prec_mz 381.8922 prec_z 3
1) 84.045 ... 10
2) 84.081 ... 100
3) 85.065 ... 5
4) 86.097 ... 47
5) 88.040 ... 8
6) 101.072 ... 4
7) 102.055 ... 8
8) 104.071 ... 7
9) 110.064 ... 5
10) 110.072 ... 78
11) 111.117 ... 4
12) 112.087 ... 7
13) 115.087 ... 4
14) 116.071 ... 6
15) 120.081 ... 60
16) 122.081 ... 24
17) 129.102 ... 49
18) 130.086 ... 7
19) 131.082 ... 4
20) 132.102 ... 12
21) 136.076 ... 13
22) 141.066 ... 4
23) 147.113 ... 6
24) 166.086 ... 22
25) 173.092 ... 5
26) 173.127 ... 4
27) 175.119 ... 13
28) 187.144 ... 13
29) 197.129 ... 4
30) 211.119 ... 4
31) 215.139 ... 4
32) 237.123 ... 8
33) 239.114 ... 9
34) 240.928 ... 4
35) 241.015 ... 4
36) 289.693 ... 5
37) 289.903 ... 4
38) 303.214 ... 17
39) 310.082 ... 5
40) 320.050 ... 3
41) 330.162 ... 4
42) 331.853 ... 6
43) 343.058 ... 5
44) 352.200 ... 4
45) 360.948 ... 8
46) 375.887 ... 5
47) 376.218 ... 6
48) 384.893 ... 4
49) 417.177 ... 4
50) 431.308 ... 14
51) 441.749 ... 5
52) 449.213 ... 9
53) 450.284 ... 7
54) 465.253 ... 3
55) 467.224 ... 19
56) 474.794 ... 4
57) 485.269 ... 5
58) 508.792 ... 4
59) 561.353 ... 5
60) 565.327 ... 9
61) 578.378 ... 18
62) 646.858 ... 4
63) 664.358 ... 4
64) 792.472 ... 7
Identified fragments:
ion	m/z
K-NH3 immonium	84.081
L/I immonium	86.097
D immonium	88.040
H immonium	110.072
R-NH3 immonium	112.087
F immonium	120.081
y1-H2O	129.102
y1-NH3	130.086
y1	147.113
internal TL-CO	187.144
internal TL-H2O	197.129
a2	211.119
internal TL	215.139
b2	239.114
y4^2	289.693
y2	303.214
b3	352.200
p-H2O^3	375.887
p-NH3^3	376.218
y3	431.308
b4-H2O	449.213
b4	467.224
y4-NH3	561.353
y4	578.378
y6	792.472
Peptide candidates: {"HTLDVFKRK": "99%"}
Mods: none
Formula: C52H86N16O13
Precursor error: -1.1 ppm
Share of listed intensity explained: 67%
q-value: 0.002
Source protein: DNA topoisomerase 3-beta-1 (TOP3B, O95985)
Position in protein: 584-592
Species: Homo sapiens
Residues the ladder does not order: H1-T2

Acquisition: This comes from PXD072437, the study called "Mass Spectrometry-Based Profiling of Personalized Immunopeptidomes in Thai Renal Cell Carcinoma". Material from Homo sapiens was analysed. The sample: material: kidney tumour tissue; clinical group: renal cell carcinoma; extract: HLA class I immunopeptides (W6/32 immunoprecipitation); fraction: 1. The spectra come from peptides that were not subjected to protease digestion. The instrument in this experiment was Q Exactive HF.